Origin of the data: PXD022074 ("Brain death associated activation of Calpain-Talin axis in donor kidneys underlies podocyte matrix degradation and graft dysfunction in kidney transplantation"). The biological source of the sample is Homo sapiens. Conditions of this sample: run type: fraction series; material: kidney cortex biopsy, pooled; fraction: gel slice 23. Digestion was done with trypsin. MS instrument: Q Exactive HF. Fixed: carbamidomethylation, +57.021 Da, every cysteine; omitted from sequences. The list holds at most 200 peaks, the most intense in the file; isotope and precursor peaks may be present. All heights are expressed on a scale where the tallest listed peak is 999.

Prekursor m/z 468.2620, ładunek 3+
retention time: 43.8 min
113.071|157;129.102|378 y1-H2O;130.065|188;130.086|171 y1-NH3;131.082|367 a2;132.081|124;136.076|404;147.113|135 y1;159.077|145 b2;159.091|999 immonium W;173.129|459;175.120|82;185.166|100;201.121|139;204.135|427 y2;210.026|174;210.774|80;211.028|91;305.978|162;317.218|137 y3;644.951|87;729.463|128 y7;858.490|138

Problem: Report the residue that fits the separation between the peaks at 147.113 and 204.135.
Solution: The residue mass of glycine (G) is 57.021, which matches the gap of 57.022.

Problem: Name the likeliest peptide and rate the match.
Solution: GTWSLEGNKLIGK
Probability: 99%
Lower-ranked matches: none close